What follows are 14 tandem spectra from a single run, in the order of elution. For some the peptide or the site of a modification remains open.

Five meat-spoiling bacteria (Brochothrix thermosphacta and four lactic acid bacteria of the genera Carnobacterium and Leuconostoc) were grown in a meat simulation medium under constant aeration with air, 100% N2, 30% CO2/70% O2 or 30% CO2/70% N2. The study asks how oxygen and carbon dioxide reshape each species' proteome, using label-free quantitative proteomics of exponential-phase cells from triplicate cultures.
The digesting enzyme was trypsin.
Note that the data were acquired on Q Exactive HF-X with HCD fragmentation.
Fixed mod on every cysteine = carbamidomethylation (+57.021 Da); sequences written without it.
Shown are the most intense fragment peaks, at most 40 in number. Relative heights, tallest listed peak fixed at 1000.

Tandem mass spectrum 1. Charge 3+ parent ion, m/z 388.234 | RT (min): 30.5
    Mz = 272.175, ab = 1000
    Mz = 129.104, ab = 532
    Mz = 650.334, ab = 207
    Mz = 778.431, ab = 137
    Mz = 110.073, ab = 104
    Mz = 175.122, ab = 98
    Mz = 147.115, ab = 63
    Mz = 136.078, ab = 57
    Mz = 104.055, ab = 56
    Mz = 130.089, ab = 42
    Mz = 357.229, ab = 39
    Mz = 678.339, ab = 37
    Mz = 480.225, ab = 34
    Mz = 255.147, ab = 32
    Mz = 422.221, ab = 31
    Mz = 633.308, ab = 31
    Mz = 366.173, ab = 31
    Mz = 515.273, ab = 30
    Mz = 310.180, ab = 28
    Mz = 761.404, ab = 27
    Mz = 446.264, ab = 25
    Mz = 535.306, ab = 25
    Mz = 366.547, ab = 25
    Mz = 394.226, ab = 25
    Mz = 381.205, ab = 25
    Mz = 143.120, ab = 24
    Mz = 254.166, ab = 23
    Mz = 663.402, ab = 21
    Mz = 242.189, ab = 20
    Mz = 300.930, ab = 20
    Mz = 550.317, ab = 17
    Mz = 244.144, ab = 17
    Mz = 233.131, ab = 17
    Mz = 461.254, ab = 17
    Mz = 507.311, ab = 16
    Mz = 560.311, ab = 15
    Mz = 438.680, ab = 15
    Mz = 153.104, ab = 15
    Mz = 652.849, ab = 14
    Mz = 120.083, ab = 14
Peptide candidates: {"IKGLNHIDPR": 0.90}
Elemental formula: C51H87N17O14
Calculated monoisotopic mass: 1161.6618 Da
Intensity explained: 47%
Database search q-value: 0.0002
Identified fragments:
272.175 → y(2)
110.073 → H immonium
175.122 → y(1)
480.225 → NHID internal
255.147 → y(2)-NH3
422.221 → GLNH internal
446.264 → b(8)++
254.166 → y(2)-H2O
663.402 → b(6)
242.189 → b(2)
461.254 → y(8)++

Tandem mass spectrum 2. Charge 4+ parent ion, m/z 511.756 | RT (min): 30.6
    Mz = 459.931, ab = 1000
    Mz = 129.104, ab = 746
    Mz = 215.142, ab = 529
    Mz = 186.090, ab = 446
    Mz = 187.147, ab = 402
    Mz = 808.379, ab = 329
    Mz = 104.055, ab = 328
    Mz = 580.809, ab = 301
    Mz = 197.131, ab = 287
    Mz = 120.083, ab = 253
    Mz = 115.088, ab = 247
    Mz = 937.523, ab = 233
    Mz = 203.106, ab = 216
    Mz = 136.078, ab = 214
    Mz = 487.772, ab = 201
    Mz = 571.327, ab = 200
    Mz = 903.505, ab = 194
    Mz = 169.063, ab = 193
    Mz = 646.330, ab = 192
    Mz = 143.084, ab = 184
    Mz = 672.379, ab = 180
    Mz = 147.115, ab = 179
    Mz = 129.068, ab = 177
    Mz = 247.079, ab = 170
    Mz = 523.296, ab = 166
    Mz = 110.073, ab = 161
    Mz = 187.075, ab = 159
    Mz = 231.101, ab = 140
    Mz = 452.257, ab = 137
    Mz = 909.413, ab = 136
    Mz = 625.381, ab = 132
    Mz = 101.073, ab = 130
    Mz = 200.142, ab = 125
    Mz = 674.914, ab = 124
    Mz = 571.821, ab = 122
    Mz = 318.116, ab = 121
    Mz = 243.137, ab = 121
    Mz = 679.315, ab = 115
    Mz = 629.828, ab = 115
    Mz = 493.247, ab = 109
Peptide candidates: {"AAGQYTQETYKMPDGQKK": 0.60}
Identified fragments:
104.055 → M immonium
115.088 → a(2)
136.078 → Y immonium
143.084 → b(2)
672.379 → y(6)
147.115 → y(1)

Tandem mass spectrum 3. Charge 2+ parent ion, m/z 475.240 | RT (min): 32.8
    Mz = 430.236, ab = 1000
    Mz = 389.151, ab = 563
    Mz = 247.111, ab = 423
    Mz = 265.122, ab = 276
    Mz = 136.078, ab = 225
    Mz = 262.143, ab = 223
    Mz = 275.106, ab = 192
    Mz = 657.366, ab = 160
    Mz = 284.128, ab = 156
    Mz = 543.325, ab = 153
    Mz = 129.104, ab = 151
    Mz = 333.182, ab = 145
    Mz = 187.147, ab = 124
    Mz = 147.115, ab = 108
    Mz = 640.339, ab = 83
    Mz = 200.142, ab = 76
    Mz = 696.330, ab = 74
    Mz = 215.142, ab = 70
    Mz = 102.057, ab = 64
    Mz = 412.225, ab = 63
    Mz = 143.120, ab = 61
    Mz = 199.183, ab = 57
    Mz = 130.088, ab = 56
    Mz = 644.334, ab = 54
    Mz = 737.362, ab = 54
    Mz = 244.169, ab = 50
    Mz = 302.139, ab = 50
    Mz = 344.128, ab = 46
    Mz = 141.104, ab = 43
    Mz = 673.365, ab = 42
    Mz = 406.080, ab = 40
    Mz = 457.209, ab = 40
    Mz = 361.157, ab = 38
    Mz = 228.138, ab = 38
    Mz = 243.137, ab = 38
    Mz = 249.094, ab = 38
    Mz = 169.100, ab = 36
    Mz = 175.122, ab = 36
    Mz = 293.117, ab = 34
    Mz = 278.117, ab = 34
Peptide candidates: {"EYNLPADK": 0.99}
Elemental formula: C42H64N10O15
Calculated monoisotopic mass: 948.4553 Da
Intensity explained: 74%
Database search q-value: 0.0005
Identified fragments:
430.236 → y(4)
389.151 → b(3)-H2O
265.122 → a(2)
136.078 → Y immonium
262.143 → y(2)
275.106 → b(2)-H2O
657.366 → y(6)
284.128 → PAD internal
543.325 → y(5)
129.104 → y(1)-H2O
333.182 → y(3)
147.115 → y(1)
640.339 → y(6)-NH3
200.142 → NL-CO internal
102.057 → a(1)
412.225 → y(4)-H2O
130.088 → y(1)-NH3
141.104 → PA-CO internal
228.138 → NL internal
169.100 → PA internal
293.117 → b(2)
278.117 → YN internal

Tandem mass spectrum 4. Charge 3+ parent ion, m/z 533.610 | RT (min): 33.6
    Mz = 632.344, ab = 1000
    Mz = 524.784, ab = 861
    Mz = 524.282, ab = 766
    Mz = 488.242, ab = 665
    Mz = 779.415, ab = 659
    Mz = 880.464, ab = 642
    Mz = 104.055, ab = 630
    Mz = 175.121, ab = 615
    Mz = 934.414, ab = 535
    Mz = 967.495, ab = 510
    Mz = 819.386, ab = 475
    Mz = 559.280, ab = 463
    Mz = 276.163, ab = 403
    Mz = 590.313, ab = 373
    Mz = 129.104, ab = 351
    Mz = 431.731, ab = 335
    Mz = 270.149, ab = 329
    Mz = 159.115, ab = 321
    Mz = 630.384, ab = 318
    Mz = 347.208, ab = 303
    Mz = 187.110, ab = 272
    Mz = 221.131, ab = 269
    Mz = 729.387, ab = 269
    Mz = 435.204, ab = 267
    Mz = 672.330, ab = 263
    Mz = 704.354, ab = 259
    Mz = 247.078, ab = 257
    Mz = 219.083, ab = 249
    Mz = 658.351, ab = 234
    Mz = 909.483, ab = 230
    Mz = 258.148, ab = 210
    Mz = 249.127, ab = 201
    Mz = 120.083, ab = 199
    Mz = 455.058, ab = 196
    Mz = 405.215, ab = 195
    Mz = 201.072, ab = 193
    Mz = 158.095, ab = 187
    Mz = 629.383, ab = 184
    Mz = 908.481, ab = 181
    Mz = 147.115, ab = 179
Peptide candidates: {"DKDLAEPTAVAPDEK": 0.90}
Elemental formula: C68H111N17O27
Calculated monoisotopic mass: 1597.7835 Da
Intensity explained: 22%
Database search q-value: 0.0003
Identified fragments:
488.242 → y(4)
559.280 → y(5)
276.163 → y(2)
129.104 → y(1)-H2O
729.387 → y(7)
672.330 → b(6)
658.351 → y(6)
909.483 → y(9)-H2O
258.148 → y(2)-H2O
147.115 → y(1)
Likely co-fragmented peptide: MDDNGWTAR/2 at m/z 533.23, with y(1) 175.121, b(2) 247.078, y(3) 347.208, y(5) 590.313, y(6) 704.354, y(7) 819.386, y(8) 934.414

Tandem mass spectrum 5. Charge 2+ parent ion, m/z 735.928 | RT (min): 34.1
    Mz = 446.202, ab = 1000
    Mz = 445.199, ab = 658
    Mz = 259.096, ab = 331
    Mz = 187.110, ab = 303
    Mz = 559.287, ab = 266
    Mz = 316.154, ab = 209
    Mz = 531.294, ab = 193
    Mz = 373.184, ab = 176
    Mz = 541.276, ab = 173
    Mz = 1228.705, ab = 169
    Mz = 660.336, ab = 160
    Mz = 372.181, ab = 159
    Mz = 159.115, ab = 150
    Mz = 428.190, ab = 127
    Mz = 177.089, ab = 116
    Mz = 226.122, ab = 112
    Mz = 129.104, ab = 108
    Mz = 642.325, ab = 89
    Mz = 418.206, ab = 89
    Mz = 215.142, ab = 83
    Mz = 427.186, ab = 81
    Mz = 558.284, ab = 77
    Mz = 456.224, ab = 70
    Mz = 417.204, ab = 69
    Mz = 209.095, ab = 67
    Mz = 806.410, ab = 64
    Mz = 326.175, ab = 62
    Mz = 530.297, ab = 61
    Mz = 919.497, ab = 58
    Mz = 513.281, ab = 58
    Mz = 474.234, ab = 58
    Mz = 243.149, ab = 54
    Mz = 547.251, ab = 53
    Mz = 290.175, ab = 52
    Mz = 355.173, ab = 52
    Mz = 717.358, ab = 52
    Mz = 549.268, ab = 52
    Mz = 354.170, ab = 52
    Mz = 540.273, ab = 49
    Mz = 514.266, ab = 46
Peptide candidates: {"NKPIVIGVTGGSGSGK": 0.90}
Elemental formula: C63H111N19O21
Calculated monoisotopic mass: 1469.8202 Da
Intensity explained: 17%
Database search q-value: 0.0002
Identified fragments:
187.110 → y(2)-NH3
1228.705 → y(14)
226.122 → b(2)-NH3
129.104 → y(1)-H2O
806.410 → y(10)
919.497 → y(11)
474.234 → y(6)-H2O
243.149 → b(2)
549.268 → y(7)

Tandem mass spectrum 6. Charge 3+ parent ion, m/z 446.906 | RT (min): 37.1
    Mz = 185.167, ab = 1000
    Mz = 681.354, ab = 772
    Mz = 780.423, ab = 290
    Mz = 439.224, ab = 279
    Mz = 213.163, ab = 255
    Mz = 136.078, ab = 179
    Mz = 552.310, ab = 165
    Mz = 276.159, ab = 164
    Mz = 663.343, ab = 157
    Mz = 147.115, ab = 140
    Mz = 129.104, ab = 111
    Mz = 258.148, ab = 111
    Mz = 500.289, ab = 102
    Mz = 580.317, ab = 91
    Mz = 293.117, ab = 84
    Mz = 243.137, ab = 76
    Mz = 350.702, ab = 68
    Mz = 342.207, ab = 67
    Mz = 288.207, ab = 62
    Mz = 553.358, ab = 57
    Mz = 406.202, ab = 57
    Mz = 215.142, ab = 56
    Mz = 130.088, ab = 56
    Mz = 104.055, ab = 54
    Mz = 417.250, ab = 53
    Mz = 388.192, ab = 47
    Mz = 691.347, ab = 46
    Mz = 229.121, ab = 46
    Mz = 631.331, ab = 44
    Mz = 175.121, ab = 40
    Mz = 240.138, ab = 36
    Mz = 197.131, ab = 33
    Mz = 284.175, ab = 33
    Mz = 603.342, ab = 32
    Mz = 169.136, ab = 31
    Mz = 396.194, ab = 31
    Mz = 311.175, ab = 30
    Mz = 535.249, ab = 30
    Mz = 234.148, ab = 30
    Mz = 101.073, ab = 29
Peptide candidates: {"LRTEMQYELR": 0.90}
Elemental formula: C57H95N17O18S
Calculated monoisotopic mass: 1337.6762 Da
Intensity explained: 14%
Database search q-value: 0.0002
Identified fragments:
136.078 → Y immonium
500.289 → b(4)
580.317 → y(4)
288.207 → y(2)
104.055 → M immonium
417.250 → y(3)
691.347 → y(5)-NH3
631.331 → b(5)
175.121 → y(1)
101.073 → Q immonium
Likely co-fragmented peptide: LVEIYEK/2 at m/z 447.26, with y(1) 147.115, b(2) 213.163, y(2) 276.159, b(3) 342.207, y(3) 439.224, y(4) 552.310, y(5) 681.354, y(6) 780.423

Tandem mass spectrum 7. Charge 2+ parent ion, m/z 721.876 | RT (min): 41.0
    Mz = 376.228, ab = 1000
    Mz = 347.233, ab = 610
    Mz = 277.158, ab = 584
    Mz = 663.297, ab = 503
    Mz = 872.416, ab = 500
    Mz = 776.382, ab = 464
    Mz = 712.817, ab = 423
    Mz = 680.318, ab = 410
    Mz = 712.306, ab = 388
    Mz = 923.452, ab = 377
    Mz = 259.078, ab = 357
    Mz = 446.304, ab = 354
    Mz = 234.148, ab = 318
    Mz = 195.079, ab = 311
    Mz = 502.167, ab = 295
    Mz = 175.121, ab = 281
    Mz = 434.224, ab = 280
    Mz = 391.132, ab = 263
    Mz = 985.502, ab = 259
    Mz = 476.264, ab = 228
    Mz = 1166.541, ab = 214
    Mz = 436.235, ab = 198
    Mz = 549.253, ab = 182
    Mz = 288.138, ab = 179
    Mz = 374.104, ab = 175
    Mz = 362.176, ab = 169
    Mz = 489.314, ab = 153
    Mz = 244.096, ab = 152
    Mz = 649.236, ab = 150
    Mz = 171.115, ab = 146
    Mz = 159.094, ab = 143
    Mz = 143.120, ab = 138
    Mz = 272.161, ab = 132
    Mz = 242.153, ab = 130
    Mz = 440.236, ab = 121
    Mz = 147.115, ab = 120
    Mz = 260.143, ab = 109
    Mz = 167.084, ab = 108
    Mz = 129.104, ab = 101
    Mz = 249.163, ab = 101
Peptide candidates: {"AVTWICGTEHIR": 0.90}
Elemental formula: C63H99N19O18S
Calculated monoisotopic mass: 1441.7136 Da
Intensity explained: 15%
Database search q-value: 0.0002
Identified fragments:
872.416 → y(7)
175.121 → y(1)
985.502 → y(8)
171.115 → b(2)
159.094 → W immonium
143.120 → a(2)
272.161 → b(3)
440.236 → b(4)-H2O

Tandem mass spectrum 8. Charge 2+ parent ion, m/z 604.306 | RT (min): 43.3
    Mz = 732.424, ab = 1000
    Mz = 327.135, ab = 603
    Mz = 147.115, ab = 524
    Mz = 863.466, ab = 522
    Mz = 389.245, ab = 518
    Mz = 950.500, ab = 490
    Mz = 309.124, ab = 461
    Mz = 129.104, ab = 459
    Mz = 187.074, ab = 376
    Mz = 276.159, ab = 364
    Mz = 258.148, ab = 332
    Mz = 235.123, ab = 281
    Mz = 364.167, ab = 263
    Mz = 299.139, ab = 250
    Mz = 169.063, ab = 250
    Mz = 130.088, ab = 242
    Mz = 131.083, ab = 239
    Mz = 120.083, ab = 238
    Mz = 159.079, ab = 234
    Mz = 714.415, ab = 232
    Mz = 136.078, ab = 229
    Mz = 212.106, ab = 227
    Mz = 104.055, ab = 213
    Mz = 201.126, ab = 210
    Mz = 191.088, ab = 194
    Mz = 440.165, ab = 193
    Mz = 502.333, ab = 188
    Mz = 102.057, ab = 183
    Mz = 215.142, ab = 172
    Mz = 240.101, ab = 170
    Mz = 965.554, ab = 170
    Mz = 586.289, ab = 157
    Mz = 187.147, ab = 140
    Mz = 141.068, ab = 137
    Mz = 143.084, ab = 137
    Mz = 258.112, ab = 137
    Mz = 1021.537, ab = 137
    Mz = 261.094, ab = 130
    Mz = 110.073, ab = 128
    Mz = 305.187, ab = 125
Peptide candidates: {"EGASMETILEK": 0.99}
Elemental formula: C50H86N12O20S
Calculated monoisotopic mass: 1206.5802 Da
Intensity explained: 68%
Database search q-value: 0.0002
Identified fragments:
732.424 → y(6)
327.135 → b(4)-H2O
147.115 → y(1)
863.466 → y(7)
389.245 → y(3)
950.500 → y(8)
129.104 → y(1)-H2O
187.074 → b(2)
276.159 → y(2)
258.148 → y(2)-H2O
169.063 → b(2)-H2O
130.088 → y(1)-NH3
159.079 → a(2)
714.415 → y(6)-H2O
104.055 → M immonium
502.333 → y(4)
102.057 → a(1)
215.142 → TI internal
240.101 → b(3)-H2O
187.147 → TI-CO internal
258.112 → b(3)
1021.537 → y(9)
261.094 → ME internal

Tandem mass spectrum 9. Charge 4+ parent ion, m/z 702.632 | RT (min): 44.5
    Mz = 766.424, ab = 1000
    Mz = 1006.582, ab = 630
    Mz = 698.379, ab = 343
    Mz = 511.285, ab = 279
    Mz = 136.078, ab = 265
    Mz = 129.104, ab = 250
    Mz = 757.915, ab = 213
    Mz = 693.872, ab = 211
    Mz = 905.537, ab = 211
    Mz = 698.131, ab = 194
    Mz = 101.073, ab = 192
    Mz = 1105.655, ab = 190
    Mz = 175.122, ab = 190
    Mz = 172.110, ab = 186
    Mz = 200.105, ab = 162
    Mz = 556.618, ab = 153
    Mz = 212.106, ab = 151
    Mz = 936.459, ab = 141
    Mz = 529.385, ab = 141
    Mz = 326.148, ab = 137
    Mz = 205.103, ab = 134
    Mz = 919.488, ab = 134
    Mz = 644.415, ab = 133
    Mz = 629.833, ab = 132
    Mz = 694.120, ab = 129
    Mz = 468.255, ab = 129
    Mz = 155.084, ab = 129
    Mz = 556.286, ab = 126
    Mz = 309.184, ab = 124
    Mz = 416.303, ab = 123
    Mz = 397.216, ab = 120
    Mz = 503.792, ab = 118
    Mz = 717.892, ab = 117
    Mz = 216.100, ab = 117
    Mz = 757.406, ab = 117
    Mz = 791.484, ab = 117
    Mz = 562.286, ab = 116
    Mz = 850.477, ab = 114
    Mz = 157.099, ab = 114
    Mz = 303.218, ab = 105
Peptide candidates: {"QATIAKPTYSSQPNNTVTNFDILKR": 0.99}
Elemental formula: C123H199N35O40
Calculated monoisotopic mass: 2806.4614 Da
Intensity explained: 76%
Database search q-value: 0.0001
Identified fragments:
766.424 → y(13)++
1006.582 → y(8)
698.379 → parent-NH3++++
511.285 → y(13)+++
136.078 → Y immonium
757.915 → y(13)-NH3++
905.537 → y(7)
698.131 → parent-H2O++++
101.073 → a(1)
1105.655 → y(9)
175.122 → y(1)
172.110 → a(2)
200.105 → b(2)
212.106 → PN internal
529.385 → y(4)
326.148 → PNN internal
644.415 → y(5)
629.833 → b(12)-H2O++
468.255 → b(5)-NH3
416.303 → y(3)
397.216 → b(4)-NH3
503.792 → y(8)++
717.892 → y(12)++
216.100 → SQ internal
757.406 → y(13)-H2O++
791.484 → y(6)
303.218 → y(2)

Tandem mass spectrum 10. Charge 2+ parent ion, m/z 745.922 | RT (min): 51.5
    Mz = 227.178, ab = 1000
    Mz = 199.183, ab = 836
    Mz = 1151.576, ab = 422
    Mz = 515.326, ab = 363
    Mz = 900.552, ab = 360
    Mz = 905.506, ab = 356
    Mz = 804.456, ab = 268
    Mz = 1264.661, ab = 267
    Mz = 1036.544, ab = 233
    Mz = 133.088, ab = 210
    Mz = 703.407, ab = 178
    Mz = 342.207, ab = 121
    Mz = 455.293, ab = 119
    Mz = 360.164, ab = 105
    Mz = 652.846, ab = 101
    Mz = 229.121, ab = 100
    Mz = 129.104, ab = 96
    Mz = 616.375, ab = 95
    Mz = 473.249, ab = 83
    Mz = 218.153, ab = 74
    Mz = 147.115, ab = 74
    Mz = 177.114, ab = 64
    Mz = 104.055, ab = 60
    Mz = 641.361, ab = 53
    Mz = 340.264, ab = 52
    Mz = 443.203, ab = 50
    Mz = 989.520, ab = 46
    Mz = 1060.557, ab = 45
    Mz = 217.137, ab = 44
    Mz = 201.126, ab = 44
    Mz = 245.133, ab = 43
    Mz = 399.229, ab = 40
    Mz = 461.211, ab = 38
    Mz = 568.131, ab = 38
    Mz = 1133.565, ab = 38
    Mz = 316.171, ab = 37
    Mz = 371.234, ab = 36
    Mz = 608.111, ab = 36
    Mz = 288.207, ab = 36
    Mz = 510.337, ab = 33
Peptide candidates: {"ILIDMTTSTPSLAK": 0.99}
Elemental formula: C65H115N15O22S
Calculated monoisotopic mass: 1489.8062 Da
Intensity explained: 80%
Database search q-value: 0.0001
Identified fragments:
227.178 → b(2)
199.183 → a(2)
1151.576 → y(11)
515.326 → y(5)
905.506 → y(9)
804.456 → y(8)
1264.661 → y(12)
1036.544 → y(10)
703.407 → y(7)
342.207 → LID internal
455.293 → b(4)
360.164 → IDM internal
229.121 → ID internal
129.104 → y(1)-H2O
616.375 → y(6)
473.249 → LIDM internal
218.153 → y(2)
147.115 → y(1)
104.055 → M immonium
340.264 → b(3)
201.126 → y(2)-NH3
399.229 → TPSL internal
461.211 → IDMT internal
1133.565 → y(11)-H2O

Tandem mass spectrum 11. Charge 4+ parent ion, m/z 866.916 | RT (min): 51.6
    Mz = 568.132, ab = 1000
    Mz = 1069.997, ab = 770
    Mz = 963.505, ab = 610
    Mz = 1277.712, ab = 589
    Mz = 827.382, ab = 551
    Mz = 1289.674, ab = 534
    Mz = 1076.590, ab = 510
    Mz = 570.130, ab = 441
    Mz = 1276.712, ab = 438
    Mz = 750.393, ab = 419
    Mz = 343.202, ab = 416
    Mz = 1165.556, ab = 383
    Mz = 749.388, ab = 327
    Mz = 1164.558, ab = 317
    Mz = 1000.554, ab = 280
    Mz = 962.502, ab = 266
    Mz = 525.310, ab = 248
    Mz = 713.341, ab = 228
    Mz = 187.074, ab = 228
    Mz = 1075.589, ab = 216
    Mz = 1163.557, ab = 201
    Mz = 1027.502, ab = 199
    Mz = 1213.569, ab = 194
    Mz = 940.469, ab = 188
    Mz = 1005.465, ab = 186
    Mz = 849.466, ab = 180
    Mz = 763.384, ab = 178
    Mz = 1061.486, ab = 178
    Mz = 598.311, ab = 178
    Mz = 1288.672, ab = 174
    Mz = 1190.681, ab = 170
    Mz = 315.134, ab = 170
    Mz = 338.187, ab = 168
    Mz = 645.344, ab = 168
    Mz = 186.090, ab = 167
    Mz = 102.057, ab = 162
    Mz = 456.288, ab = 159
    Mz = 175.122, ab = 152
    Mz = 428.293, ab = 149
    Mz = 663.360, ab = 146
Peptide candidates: {"LGEFSHTMLNHVQNQDTGEIGESLNDLM(+15.99)YR": 0.90}
Elemental formula: C146H226N42O52S2
Calculated monoisotopic mass: 3463.5773 Da
Intensity explained: 32%
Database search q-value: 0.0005
Identified fragments:
1069.997 → b(19)++
963.505 → y(8)-CH4SO
827.382 → y(6)
713.341 → y(5)
1027.502 → y(8)
1213.569 → y(10)
940.469 → y(7)
1005.465 → b(18)++
763.384 → y(6)-CH4SO
1061.486 → b(19)-NH3++
598.311 → y(4)
338.187 → y(2)
102.057 → E immonium
175.122 → y(1)

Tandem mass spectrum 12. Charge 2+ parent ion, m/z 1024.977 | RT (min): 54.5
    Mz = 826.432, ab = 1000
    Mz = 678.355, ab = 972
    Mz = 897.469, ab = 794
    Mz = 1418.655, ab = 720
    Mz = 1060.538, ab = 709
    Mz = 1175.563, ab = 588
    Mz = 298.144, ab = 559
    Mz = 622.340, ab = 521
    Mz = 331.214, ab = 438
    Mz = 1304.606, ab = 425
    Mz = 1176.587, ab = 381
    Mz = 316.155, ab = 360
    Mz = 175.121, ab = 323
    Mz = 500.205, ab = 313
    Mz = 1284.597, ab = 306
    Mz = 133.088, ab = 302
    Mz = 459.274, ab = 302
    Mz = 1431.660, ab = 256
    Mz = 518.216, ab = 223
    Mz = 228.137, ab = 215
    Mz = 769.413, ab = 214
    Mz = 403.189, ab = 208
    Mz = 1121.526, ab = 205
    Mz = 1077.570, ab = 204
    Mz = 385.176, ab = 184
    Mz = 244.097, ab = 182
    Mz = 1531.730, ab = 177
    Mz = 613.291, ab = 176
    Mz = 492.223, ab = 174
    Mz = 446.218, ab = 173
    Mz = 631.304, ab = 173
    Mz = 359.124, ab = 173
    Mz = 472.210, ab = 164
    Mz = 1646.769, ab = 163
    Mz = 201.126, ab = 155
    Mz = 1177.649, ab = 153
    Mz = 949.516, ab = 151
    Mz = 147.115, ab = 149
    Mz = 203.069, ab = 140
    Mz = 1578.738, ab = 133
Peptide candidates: {"DSLSDLNEDYAGFYQGVR": 0.99}
Elemental formula: C89H129N23O33
Calculated monoisotopic mass: 2047.9123 Da
Intensity explained: 72%
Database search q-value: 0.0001
Identified fragments:
826.432 → y(7)
897.469 → y(8)
1418.655 → y(12)
1060.538 → y(9)
1175.563 → y(10)
298.144 → b(3)-H2O
622.340 → y(5)
331.214 → y(3)
1304.606 → y(11)
316.155 → b(3)
175.121 → y(1)
500.205 → b(5)-H2O
459.274 → y(4)
518.216 → b(5)
228.137 → LN internal
769.413 → y(6)
403.189 → b(4)
385.176 → b(4)-H2O
244.097 → NE internal
1531.730 → y(13)
613.291 → b(6)-H2O
631.304 → b(6)
359.124 → NED internal
1646.769 → y(14)
201.126 → SL internal
203.069 → b(2)
Likely co-fragmented peptide: LDDGAFFYEEDQQMTIK/2 at m/z 1025.47, with y(1) 147.115, b(5) 472.210, y(9) 1121.526, y(10) 1284.597, y(11) 1431.660, y(12) 1578.738

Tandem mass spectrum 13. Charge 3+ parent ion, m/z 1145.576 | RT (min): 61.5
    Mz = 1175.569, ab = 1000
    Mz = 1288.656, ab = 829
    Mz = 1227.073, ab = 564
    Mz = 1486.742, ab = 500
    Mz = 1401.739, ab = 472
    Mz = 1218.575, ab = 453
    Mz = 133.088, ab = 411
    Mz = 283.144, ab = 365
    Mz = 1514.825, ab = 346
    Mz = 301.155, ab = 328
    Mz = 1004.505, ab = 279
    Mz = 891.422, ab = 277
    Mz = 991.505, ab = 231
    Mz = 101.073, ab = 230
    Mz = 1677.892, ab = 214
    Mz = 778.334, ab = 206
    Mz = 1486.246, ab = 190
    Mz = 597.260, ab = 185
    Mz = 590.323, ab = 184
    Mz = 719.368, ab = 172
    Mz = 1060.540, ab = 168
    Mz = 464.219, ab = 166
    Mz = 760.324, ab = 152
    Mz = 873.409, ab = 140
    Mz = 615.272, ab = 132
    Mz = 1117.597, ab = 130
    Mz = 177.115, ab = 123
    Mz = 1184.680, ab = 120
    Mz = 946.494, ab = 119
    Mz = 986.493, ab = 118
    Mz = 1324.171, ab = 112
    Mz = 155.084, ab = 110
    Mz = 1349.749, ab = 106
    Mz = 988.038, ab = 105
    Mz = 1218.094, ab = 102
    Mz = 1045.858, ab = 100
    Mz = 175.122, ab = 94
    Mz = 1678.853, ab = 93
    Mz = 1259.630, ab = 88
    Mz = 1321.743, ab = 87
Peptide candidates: {"ATQYPDIEMMDILYKDADHPLSNVIVATDR": 0.60}
Identified fragments:
1486.742 → y(26)++ M+1
283.144 → b(3)-H2O
301.155 → b(3)
101.073 → Q immonium
1486.246 → y(26)++
464.219 → b(4)
1184.680 → y(11)
155.084 → b(2)-H2O
175.122 → y(1)
1321.743 → y(12)

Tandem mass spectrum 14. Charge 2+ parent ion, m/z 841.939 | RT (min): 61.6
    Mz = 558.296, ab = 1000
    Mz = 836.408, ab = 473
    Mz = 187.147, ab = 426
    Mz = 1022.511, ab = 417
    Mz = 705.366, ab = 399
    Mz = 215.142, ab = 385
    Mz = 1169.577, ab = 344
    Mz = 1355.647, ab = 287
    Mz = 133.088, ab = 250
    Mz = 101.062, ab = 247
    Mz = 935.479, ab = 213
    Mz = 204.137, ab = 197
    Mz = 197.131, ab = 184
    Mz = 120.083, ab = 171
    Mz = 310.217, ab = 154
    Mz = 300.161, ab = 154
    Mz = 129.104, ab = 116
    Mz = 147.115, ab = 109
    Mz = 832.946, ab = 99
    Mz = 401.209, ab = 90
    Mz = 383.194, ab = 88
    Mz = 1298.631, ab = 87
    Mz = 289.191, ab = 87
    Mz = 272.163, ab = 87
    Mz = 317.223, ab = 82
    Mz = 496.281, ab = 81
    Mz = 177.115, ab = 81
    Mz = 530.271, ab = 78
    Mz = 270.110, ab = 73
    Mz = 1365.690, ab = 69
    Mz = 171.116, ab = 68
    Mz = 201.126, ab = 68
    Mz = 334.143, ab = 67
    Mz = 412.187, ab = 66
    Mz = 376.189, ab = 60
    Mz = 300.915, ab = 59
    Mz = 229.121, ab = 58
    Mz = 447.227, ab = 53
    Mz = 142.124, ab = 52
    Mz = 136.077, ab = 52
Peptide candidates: {"LTIGEFSVMFPGDAAK": 0.99}
Elemental formula: C77H119N17O23S
Calculated monoisotopic mass: 1681.8385 Da
Intensity explained: 79%
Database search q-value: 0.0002
Identified fragments:
558.296 → y(6)
836.408 → y(8)
187.147 → a(2)
1022.511 → y(10)
705.366 → y(7)
215.142 → b(2)
1169.577 → y(11)
1355.647 → y(13)
935.479 → y(9)
197.131 → b(2)-H2O
120.083 → F immonium
310.217 → b(3)-H2O
300.161 → IGE internal
129.104 → y(1)-H2O
147.115 → y(1)
401.209 → TIGE internal
1298.631 → y(12)
289.191 → y(3)
272.163 → y(3)-NH3
496.281 → b(5)-H2O
270.110 → PGD internal
171.116 → IG internal
201.126 → y(2)-NH3
334.143 → GEF internal
412.187 → PGDAA internal
447.227 → IGEF internal